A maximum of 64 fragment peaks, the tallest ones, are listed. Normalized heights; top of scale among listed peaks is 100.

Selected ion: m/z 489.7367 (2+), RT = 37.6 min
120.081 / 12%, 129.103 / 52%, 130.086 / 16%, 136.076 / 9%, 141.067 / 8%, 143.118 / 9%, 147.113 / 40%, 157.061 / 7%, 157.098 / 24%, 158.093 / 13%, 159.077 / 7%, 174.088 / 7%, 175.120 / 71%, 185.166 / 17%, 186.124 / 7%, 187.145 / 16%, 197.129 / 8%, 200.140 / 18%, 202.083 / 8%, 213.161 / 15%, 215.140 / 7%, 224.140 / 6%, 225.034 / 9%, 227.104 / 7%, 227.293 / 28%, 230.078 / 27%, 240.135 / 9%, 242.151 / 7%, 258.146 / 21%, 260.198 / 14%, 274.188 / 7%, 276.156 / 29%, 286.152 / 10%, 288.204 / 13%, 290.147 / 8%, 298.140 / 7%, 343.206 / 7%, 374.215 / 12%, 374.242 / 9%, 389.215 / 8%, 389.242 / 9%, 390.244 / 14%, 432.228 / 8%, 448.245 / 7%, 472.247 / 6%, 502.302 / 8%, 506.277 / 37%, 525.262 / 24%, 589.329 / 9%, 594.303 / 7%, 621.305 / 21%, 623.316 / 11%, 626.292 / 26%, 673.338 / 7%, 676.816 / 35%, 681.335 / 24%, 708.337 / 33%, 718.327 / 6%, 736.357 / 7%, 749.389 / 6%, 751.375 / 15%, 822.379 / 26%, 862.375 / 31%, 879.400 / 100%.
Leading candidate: VGNSDSMLR (prob. 99%)
PTMs: none; Molecular formula: C38H67N13O15S; Calculated mass: 977.4600 Da; Mass error: -1.2 ppm; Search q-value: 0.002; Neutral mass: 977.459 Da
Ion assignments:
120.081 / 12% "?", 129.103 / 52% "a2", 130.086 / 16% "?", 136.076 / 9% "?", 141.067 / 8% "?", 143.118 / 9% "?", 147.113 / 40% "?", 157.061 / 7% "?", 157.098 / 24% "b2", 158.093 / 13% "y1-NH3", 159.077 / 7% "?", 174.088 / 7% "?", 175.120 / 71% "y1", 185.166 / 17% "?", 186.124 / 7% "?", 187.145 / 16% "?", 197.129 / 8% "?", 200.140 / 18% "?", 202.083 / 8% "?", 213.161 / 15% "?", 215.140 / 7% "?", 224.140 / 6% "?", 225.034 / 9% "?", 227.104 / 7% "?", 227.293 / 28% "?", 230.078 / 27% "?", 240.135 / 9% "?", 242.151 / 7% "?", 258.146 / 21% "?", 260.198 / 14% "?", 274.188 / 7% "?", 276.156 / 29% "?", 286.152 / 10% "?", 288.204 / 13% "y2", 290.147 / 8% "?", 298.140 / 7% "?", 343.206 / 7% "?", 374.215 / 12% "?", 374.242 / 9% "?", 389.215 / 8% "?", 389.242 / 9% "?", 390.244 / 14% "?", 432.228 / 8% "?", 448.245 / 7% "?", 472.247 / 6% "?", 502.302 / 8% "?", 506.277 / 37% "y4", 525.262 / 24% "?", 589.329 / 9% "?", 594.303 / 7% "?", 621.305 / 21% "y5", 623.316 / 11% "?", 626.292 / 26% "?", 673.338 / 7% "?", 676.816 / 35% "?", 681.335 / 24% "?", 708.337 / 33% "y6", 718.327 / 6% "?", 736.357 / 7% "?", 749.389 / 6% "?", 751.375 / 15% "?", 822.379 / 26% "y7", 862.375 / 31% "y8-NH3", 879.400 / 100% "y8".

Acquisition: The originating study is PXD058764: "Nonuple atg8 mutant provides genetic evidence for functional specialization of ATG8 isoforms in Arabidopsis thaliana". Taxon: Arabidopsis thaliana. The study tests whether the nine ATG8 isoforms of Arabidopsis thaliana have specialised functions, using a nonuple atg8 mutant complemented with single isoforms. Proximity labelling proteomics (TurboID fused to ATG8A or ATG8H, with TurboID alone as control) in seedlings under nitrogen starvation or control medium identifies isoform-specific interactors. Conditions of this sample: strain: Col-0; material: seedlings, 7-day-old; extract: streptavidin pull-down of biotinylated proteins, on-bead trypsin digest. Enzymatic digestion was performed using trypsin. How were the spectra acquired? On Orbitrap Exploris 480, using HCD.